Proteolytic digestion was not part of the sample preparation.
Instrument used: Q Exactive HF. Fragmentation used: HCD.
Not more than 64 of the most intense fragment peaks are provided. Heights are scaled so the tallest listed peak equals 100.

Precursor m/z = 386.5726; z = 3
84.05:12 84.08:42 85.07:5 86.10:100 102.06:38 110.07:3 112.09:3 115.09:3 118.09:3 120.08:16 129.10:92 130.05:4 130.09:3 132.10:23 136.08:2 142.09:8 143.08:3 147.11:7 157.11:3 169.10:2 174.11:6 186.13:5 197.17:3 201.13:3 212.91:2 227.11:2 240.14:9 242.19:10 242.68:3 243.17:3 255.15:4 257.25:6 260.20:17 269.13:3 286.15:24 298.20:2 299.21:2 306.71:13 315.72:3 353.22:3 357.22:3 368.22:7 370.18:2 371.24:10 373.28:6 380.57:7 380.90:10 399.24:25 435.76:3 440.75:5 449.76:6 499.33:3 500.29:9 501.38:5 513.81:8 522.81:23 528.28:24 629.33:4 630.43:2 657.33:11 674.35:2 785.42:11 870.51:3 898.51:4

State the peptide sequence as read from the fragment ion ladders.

A precursor at m/z 386.5726 with charge 3+ means a neutral mass of 1156.696 Da.

For the y series, read from the C-terminus and start from water plus a proton (19.018):
y1 132.10: +113.08 = L/I
y2 260.20: +128.10 = K
y3 373.28: +113.08 = L/I
y4 501.38: +128.10 = K
y5 630.43: +129.05 = E
Beyond the last y ion, up to the whole peptide (MH+): 527.27 = an unassigned stretch

Start at 1.007 (a proton) and follow the b series from the N-terminus:
b2 286.15: +285.14 = perhaps E + R, or V + W (order unknown)
b3 399.24: +113.09 = L/I
b4 528.28: +129.04 = E
b5 657.33: +129.05 = E
b6 785.42: +128.09 = K
b7 898.51: +113.09 = L/I
Remaining mass between the last b ion and MH+ - H2O: 241.18 = perhaps K + L/I (order unknown)

Together the steps give {285.14}LEEKLKL, with each open stretch written as its mass. L = Leu or Ile.

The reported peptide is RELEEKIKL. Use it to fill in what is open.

RE accounts for the 285.14 gap (calc. 285.144).
The peptide's calculated mass is 1156.682 Da.

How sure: 99%
Ion assignments:
- 84.05: imm E-H2O
- 84.08: imm K-NH3
- 86.10: imm L/I
- 102.06: imm E
- 112.09: imm R-NH3
- 132.10: y1
- 242.19: y2-H2O
- 242.68: y4-NH3 2+
- 243.17: y2-NH3
- 260.20: y2
- 269.13: b2-NH3
- 286.15: b2
- 306.71: y5-H2O 2+
- 315.72: y5 2+
- 371.24: a3
- 373.28: y3
- 380.57: prec-H2O 3+
- 380.90: prec-NH3 3+
- 399.24: b3
- 440.75: b7-H2O 2+
- 449.76: b7 2+
- 499.33: EKIK internal
- 500.29: a4
- 501.38: y4
- 513.81: b8 2+
- 528.28: b4
- 629.33: a5
- 630.43: y5
- 657.33: b5
- 785.42: b6
- 870.51: a7
- 898.51: b7